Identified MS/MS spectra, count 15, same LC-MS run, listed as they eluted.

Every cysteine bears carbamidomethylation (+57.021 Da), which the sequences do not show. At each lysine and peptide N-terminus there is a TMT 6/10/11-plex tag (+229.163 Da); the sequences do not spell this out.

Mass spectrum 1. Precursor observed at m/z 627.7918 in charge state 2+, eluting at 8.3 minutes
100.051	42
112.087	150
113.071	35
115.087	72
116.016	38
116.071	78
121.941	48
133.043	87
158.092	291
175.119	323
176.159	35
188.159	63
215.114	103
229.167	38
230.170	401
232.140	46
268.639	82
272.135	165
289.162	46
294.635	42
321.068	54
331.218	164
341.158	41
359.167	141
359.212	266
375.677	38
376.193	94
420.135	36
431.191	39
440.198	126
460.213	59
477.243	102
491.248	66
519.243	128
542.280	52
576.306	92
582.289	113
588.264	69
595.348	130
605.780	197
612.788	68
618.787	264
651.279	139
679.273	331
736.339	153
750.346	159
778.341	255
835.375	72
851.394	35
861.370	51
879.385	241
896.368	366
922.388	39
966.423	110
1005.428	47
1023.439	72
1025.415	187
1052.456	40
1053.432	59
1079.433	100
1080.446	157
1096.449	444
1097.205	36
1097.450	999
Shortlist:
1. ECCVTSGGR (0.99)
Mods: only the fixed ones | Calculated monoisotopic mass: 1253.5695 Da | Mass error: -0.4 ppm | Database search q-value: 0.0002
Peak assignments: 175.12: y1; 232.14: y2; 289.16: y3; 376.19: y4; 477.24: y5; 576.31: y6; 736.34: y7; 896.37: y8; 359.21: b1; 519.24: b2; 679.27: b3; 778.34: b4; 879.39: b5; 966.42: b6; 1023.44: b7; 158.09: y1-NH3; 215.11: y2-NH3; 272.14: y3-NH3; 359.17: y4-NH3; 460.21: y5-NH3; 861.37: b5-H2O; 1005.43: b7-H2O; 331.22: a1; 491.25: a2; 651.28: a3; 750.35: a4; 851.39: a5; 618.79: prec-H2O 2+; 321.07: internal CC; 420.14: internal CCV; 112.09: immonium R-NH3; 133.04: immonium C(cam); 230.17: whole tag

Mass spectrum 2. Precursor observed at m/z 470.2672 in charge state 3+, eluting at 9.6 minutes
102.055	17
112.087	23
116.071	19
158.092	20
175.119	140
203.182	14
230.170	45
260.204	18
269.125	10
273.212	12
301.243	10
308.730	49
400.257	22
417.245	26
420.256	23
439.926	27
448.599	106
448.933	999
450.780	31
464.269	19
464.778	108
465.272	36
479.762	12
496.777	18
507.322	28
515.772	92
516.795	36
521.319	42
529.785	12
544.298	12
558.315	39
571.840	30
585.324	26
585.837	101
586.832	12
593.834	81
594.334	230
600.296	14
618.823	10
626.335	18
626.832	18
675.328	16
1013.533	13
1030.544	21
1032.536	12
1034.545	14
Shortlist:
1. M[Oxidation]KEEIER (0.90)
Mods: oxidation on M1 | Calculated monoisotopic mass: 1407.7797 Da | Mass error: +0.0 ppm | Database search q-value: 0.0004
Peak assignments: 175.12: y1; 417.25: y3; 675.33: y5; 516.80: y6 2+; 496.78: b4 2+; 158.09: y1-NH3; 448.93: prec-CH4SO 3+; 102.06: immonium E; 112.09: immonium R-NH3; 230.17: whole tag

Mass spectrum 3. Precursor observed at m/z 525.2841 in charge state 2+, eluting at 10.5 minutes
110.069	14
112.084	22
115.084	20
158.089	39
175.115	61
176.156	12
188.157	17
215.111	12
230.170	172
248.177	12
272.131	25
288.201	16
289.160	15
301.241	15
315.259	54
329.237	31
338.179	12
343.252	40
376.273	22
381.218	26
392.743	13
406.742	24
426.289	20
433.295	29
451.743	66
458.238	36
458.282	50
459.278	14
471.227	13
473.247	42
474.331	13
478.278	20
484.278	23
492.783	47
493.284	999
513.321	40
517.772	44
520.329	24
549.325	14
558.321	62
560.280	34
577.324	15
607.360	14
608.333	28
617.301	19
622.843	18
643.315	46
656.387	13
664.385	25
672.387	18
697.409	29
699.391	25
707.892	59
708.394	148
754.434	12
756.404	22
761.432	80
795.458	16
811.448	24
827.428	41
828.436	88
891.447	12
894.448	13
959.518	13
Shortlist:
1. LM[Oxidation]SPSGGR (0.90)
Mods: oxidation on M2 | Calculated monoisotopic mass: 1048.5538 Da | Mass error: -0.2 ppm | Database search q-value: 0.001
Peak assignments: 289.16: y3; 473.25: y5; 560.28: y6; 343.25: b1; 577.32: b3; 215.11: y2-NH3; 272.13: y3-NH3; 643.32: y7-CH4SO; 426.29: b2-CH4SO; 513.32: b3-CH4SO; 697.41: b5-CH4SO; 754.43: b6-CH4SO; 811.45: b7-CH4SO; 315.26: a1; 549.33: a3; 493.28: prec-CH4SO 2+; 230.17: whole tag
Apparently also in the isolation window: VEPTRPGSSGK [z=3] - 376.27: y1; 433.30: y2; 458.28: b2; 520.33: y3; 607.36: y4; 664.39: y5; 761.43: y6

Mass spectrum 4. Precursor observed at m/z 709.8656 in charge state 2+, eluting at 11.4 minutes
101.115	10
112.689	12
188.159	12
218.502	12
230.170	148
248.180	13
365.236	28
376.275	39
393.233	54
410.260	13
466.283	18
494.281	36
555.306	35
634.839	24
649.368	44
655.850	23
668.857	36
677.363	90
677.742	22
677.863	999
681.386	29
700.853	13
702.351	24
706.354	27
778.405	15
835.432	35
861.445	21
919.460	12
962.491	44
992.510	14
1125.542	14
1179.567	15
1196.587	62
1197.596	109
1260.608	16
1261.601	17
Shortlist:
1. YTM[Oxidation]EGSEK (0.90)
Mods: oxidation on M3 | Calculated monoisotopic mass: 1417.7165 Da | Mass error: +0.1 ppm | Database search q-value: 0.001
Peak assignments: 376.28: y1; 649.37: y4; 778.41: y5; 393.23: b1; 494.28: b2; 861.45: y6-CH4SO; 962.49: y7-CH4SO; 706.35: b4-CH4SO; 365.24: a1; 466.28: a2; 677.86: prec-CH4SO 2+; 700.85: prec-H2O 2+; 230.17: whole tag

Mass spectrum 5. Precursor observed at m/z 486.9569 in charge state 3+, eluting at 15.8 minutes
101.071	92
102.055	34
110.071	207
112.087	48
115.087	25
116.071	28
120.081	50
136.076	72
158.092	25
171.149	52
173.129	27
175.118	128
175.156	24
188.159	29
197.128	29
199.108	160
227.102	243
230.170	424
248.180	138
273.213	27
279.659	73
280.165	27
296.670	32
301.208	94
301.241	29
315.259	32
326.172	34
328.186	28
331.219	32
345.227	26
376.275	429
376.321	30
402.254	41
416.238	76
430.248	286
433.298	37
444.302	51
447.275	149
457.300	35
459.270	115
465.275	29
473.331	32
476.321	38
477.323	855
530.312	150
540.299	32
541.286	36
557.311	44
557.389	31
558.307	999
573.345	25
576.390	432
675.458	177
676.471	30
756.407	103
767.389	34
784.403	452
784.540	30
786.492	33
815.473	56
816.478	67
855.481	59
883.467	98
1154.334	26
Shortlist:
1. AEQPEVVTK (0.99)
Mods: only the fixed ones | Calculated monoisotopic mass: 1457.8495 Da | Mass error: -0.5 ppm | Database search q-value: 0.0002
Peak assignments: 376.28: y1; 477.32: y2; 576.39: y3; 675.46: y4; 301.21: b1; 430.25: b2; 558.31: b3; 784.40: b5; 883.47: b6; 786.49: y5-H2O; 540.30: b3-H2O; 541.29: b3-NH3; 273.21: a1; 402.25: a2; 530.31: a3; 756.41: a5; 855.48: a6; 199.11: internal PE-CO; 227.10: internal PE; 326.17: internal PEV; 328.19: internal EVV; 101.07: immonium Q; 102.06: immonium E; 230.17: whole tag

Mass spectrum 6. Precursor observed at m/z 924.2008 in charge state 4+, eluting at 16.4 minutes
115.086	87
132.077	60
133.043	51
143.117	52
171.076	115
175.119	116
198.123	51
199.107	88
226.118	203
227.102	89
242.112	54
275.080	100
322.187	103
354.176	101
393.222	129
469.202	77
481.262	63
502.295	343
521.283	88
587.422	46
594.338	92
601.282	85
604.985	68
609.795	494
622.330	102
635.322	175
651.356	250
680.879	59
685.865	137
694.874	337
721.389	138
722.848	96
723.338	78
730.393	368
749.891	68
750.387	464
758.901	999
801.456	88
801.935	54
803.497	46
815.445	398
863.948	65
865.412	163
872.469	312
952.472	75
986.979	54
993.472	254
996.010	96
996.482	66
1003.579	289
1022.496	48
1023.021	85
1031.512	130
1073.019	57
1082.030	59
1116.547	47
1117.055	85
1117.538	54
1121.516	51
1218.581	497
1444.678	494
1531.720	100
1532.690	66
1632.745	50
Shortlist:
1. KSEAEPSNSAGLNCSATSPEPQQDGATQAFR (0.99)
Mods: only the fixed ones | Calculated monoisotopic mass: 3692.7742 Da | Mass error: -0.0 ppm | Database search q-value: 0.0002
Peak assignments: 175.12: y1; 322.19: y2; 393.22: y3; 521.28: y4; 622.33: y5; 750.39: y7; 865.41: y8; 993.47: y9; 1121.52: y10; 1218.58: y11; 609.80: y11 2+; 1444.68: y13; 722.85: y13 2+; 1531.72: y14; 1632.75: y15; 587.42: b1; 803.50: b3; 1003.58: b5; 502.30: b5 2+; 594.34: b7 2+; 651.36: b8 2+; 694.87: b9 2+; 730.39: b10 2+; 758.90: b11 2+; 815.45: b12 2+; 872.47: b13 2+; 952.47: b14 2+; 996.01: b15 2+; 1031.51: b16 2+; 1082.03: b17 2+; 601.28: y11-NH3 2+; 685.87: b9-H2O 2+; 721.39: b10-H2O 2+; 749.89: b11-H2O 2+; 863.95: b13-NH3 2+; 986.98: b15-H2O 2+; 1022.50: b16-H2O 2+; 1073.02: b17-H2O 2+; 1116.55: b18-H2O 2+; 1117.06: b18-NH3 2+; 198.12: internal PQ-CO; 199.11: internal EP-CO; 226.12: internal PQ; 227.10: internal EP; 275.08: internal NC; 354.18: internal PQQ; 469.20: internal PQQD; 133.04: immonium C(cam)

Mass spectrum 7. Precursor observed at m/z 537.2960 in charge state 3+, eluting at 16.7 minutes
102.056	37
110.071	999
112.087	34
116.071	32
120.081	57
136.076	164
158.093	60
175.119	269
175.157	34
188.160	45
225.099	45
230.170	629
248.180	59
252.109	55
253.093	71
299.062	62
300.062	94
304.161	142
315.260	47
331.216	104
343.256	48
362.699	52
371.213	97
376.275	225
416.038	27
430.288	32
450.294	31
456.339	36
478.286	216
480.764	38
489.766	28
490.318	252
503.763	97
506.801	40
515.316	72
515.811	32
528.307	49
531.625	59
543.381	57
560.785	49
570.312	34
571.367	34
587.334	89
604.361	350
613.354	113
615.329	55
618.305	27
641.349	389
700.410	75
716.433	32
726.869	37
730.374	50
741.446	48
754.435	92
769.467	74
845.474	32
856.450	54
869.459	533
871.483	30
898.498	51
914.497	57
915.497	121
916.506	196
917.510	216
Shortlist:
1. TFYIDHNNK (0.99)
Mods: only the fixed ones | Calculated monoisotopic mass: 1608.8666 Da | Mass error: -0.3 ppm | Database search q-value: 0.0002
Peak assignments: 376.28: y1; 490.32: y2; 604.36: y3; 371.21: y4 2+; 856.45: y5; 331.22: b1; 478.29: b2; 641.35: b3; 754.44: b4; 869.46: b5; 503.76: b6 2+; 560.79: b7 2+; 587.33: y3-NH3; 362.70: y4-NH3 2+; 450.29: a2; 613.35: a3; 531.63: prec-NH3 3+; 225.10: internal DH-CO; 252.11: internal HN; 253.09: internal DH; 110.07: immonium H; 120.08: immonium F; 136.08: immonium Y; 230.17: whole tag

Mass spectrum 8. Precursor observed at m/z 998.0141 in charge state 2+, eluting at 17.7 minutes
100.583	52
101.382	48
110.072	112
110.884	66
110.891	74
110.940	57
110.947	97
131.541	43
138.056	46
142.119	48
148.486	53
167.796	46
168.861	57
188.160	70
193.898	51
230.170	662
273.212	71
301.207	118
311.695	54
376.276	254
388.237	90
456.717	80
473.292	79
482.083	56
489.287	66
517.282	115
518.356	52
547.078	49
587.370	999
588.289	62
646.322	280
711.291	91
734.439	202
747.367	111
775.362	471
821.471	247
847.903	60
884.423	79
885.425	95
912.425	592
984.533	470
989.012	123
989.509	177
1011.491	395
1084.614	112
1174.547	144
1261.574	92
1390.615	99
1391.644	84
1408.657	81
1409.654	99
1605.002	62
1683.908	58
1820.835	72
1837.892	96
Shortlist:
1. ASEEEHVYSFPNK (0.99)
Mods: only the fixed ones | Calculated monoisotopic mass: 1994.0151 Da | Mass error: -0.7 ppm | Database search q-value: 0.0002
Peak assignments: 376.28: y1; 587.37: y3; 734.44: y4; 821.47: y5; 984.53: y6; 847.90: y12 2+; 301.21: b1; 388.24: b2; 517.28: b3; 646.32: b4; 775.36: b5; 912.43: b6; 456.72: b6 2+; 1011.49: b7; 1174.55: b8; 1261.57: b9; 1408.66: b10; 473.29: y2-NH3; 273.21: a1; 489.29: a3; 747.37: a5; 884.42: a6; 989.01: prec-H2O 2+; 989.51: prec-NH3 2+; 110.07: immonium H; 230.17: whole tag; 1409.65: b10 isotope

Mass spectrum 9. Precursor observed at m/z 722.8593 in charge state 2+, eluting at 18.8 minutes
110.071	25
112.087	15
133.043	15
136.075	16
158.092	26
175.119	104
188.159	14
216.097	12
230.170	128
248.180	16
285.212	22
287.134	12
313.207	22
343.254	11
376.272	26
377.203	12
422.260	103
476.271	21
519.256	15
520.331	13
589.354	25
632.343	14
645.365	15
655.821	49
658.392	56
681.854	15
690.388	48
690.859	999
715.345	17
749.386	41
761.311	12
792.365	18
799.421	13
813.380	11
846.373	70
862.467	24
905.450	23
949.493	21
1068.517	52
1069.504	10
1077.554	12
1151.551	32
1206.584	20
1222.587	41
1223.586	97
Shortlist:
1. M[Oxidation]YLCLSQER (0.90)
Mods: oxidation on M1 | Calculated monoisotopic mass: 1443.7053 Da | Mass error: -0.9 ppm | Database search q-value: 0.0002
Peak assignments: 175.12: y1; 519.26: y4; 632.34: y5; 792.37: y6; 905.45: y7; 1068.52: y8; 377.20: b1; 813.38: b4; 158.09: y1-NH3; 287.13: y2-NH3; 476.27: b2-CH4SO; 589.35: b3-CH4SO; 749.39: b4-CH4SO; 862.47: b5-CH4SO; 1077.55: b7-CH4SO; 690.86: prec-CH4SO 2+; 112.09: immonium R-NH3; 133.04: immonium C(cam); 136.08: immonium Y; 230.17: whole tag

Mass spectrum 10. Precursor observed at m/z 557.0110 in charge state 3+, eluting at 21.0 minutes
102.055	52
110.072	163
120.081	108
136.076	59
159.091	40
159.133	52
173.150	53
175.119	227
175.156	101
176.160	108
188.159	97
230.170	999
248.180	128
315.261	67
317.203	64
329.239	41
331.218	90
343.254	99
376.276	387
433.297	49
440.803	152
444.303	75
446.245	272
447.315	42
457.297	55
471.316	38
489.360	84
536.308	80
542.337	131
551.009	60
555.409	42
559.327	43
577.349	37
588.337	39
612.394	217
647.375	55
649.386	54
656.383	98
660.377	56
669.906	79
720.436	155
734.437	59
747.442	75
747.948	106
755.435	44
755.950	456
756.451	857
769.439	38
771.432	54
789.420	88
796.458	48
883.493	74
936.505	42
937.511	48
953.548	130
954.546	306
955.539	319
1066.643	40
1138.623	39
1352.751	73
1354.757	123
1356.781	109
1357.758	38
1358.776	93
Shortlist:
1. TDLTEFKK (0.99)
Mods: only the fixed ones | Calculated monoisotopic mass: 1668.0067 Da | Mass error: +2.7 ppm | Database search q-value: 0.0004
Peak assignments: 376.28: y1; 440.80: y3 2+; 612.39: y6 2+; 669.91: y7 2+; 331.22: b1; 446.25: b2; 559.33: b3; 660.38: b4; 789.42: b5; 647.38: b7 2+; 551.01: prec-H2O 3+; 102.06: immonium E; 120.08: immonium F; 230.17: whole tag

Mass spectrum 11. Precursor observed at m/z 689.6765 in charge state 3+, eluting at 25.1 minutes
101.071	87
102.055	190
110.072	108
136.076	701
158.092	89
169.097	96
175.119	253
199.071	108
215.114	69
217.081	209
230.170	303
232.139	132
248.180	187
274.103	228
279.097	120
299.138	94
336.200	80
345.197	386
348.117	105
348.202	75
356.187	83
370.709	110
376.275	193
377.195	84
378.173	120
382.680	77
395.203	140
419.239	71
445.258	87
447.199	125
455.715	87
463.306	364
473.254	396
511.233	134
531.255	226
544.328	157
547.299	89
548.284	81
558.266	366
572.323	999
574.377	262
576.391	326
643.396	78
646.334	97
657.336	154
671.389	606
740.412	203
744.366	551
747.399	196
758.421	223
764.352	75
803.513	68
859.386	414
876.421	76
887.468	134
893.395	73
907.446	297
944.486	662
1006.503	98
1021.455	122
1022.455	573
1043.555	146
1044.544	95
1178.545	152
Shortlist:
1. NSNTTENAVCSLAVAMR (0.90)
Mods: only the fixed ones | Calculated monoisotopic mass: 2066.0088 Da | Mass error: -0.5 ppm | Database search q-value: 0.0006
Peak assignments: 175.12: y1; 377.20: y3; 547.30: y5; 907.45: y8; 1006.50: y9; 646.33: b4; 876.42: b6; 158.09: y1-NH3; 859.39: b6-NH3; 102.06: immonium E; 230.17: whole tag

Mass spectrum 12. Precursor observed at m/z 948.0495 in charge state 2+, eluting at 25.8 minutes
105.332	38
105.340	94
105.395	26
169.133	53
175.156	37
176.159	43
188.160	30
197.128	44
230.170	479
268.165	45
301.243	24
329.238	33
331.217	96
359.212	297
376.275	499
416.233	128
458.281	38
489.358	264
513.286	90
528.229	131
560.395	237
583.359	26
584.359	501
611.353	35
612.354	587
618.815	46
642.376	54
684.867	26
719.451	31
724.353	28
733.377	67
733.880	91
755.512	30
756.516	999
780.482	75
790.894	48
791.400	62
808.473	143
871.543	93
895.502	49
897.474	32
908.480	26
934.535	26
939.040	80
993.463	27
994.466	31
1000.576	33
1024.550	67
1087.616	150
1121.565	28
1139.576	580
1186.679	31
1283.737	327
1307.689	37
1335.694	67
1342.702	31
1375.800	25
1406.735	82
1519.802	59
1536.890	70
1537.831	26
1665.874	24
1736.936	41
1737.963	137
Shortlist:
1. EGPVPVSEDPVAIK (0.99)
Mods: only the fixed ones | Calculated monoisotopic mass: 1894.0817 Da | Mass error: +1.4 ppm | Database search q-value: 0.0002
Peak assignments: 376.28: y1; 489.36: y2; 560.40: y3; 756.52: y5; 871.54: y6; 1000.58: y7; 1087.62: y8; 1186.68: y9; 1283.74: y10; 642.38: y10 2+; 1536.89: y13; 359.21: b1; 416.23: b2; 513.29: b3; 612.35: b4; 808.47: b6; 895.50: b7; 1024.55: b8; 1139.58: b9; 1335.69: b11; 1406.74: b12; 1121.57: b9-H2O; 331.22: a1; 584.36: a4; 780.48: a6; 939.04: prec-H2O 2+; 169.13: internal PV-CO; 197.13: internal PV; 268.17: internal PVA; 528.23: internal PVSED; 230.17: whole tag

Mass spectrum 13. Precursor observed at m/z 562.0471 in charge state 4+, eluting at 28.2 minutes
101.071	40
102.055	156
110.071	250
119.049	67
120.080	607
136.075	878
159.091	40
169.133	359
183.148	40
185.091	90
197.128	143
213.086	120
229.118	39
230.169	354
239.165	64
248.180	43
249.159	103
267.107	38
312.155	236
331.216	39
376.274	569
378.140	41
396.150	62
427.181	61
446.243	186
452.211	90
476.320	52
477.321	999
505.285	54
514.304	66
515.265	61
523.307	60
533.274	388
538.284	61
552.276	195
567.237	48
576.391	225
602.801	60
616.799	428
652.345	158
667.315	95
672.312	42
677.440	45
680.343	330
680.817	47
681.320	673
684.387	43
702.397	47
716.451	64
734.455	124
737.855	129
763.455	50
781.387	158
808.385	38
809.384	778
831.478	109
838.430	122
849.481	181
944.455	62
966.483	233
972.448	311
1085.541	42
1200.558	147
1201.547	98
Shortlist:
1. TDSFEYIDPVDGTVTK (0.99)
Mods: only the fixed ones | Calculated monoisotopic mass: 2244.1567 Da | Mass error: +1.1 ppm | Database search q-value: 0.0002
Peak assignments: 376.27: y1; 477.32: y2; 239.17: y2 2+; 576.39: y3; 677.44: y4; 734.46: y5; 849.48: y6; 523.31: y8 2+; 331.22: b1; 446.24: b2; 533.27: b3; 680.34: b4; 809.38: b5; 972.45: b6; 1085.54: b7; 1200.56: b8; 716.45: y5-H2O; 831.48: y6-H2O; 514.30: y8-H2O 2+; 515.27: b3-H2O; 505.29: a3; 652.35: a4; 781.39: a5; 944.46: a6; 169.13: internal PV-CO; 185.09: internal DP-CO; 197.13: internal PV; 213.09: internal DP; 229.12: internal ID; 312.16: internal DPV; 427.18: internal DPVD; 102.06: immonium E; 120.08: immonium F; 136.08: immonium Y; 230.17: whole tag

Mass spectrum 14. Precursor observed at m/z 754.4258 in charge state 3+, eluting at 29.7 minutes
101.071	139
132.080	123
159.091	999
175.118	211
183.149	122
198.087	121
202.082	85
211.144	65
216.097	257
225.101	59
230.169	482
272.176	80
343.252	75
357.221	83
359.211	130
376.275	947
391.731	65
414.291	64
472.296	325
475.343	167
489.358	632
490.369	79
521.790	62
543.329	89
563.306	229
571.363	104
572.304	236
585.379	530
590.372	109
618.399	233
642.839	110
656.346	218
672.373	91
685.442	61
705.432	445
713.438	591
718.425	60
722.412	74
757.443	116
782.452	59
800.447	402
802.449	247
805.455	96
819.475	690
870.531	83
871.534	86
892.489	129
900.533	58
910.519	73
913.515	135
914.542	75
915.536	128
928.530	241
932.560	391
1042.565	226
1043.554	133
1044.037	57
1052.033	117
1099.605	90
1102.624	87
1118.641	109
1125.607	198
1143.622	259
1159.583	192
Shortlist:
1. ELLQSQNTWLNSELK (0.99)
Mods: only the fixed ones | Calculated monoisotopic mass: 2260.2469 Da | Mass error: +3.8 ppm | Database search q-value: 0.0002
Peak assignments: 376.28: y1; 489.36: y2; 618.40: y3; 705.43: y4; 819.48: y5; 932.56: y6; 1118.64: y7; 359.21: b1; 472.30: b2; 585.38: b3; 713.44: b4; 928.53: b6; 1042.57: b7; 1143.62: b8; 802.45: y5-NH3; 914.54: y6-H2O; 915.54: y6-NH3; 782.45: b5-H2O; 910.52: b6-H2O; 1125.61: b8-H2O; 685.44: a4; 900.53: a6; 198.09: internal QS-H2O; 202.08: internal NS; 216.10: internal QS; 101.07: immonium Q; 159.09: immonium W; 230.17: whole tag

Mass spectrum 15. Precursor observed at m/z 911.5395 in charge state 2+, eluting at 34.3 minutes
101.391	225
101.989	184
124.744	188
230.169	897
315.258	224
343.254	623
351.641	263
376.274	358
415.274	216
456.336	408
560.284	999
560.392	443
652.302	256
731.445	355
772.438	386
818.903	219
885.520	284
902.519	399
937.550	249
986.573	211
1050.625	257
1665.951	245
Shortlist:
1. TNDVLLTFEALK (0.99)
Mods: only the fixed ones | Calculated monoisotopic mass: 1821.0653 Da | Mass error: -0.5 ppm | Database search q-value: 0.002
Peak assignments: 376.27: y1; 560.39: y3; 937.55: y6; 1050.63: y7; 560.28: b3; 772.44: b5; 885.52: b6; 986.57: b7; 902.52: prec-H2O 2+; 230.17: whole tag

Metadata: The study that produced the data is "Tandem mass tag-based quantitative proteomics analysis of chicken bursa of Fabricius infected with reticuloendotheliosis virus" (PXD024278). Origin (species): Gallus gallus. Recorded for this sample: strain: specific-pathogen-free chicken; material: bursa of Fabricius; fraction: 5. The digesting enzyme was trypsin. Mass spectrometer: Q Exactive Plus. Fragmentation method: HCD.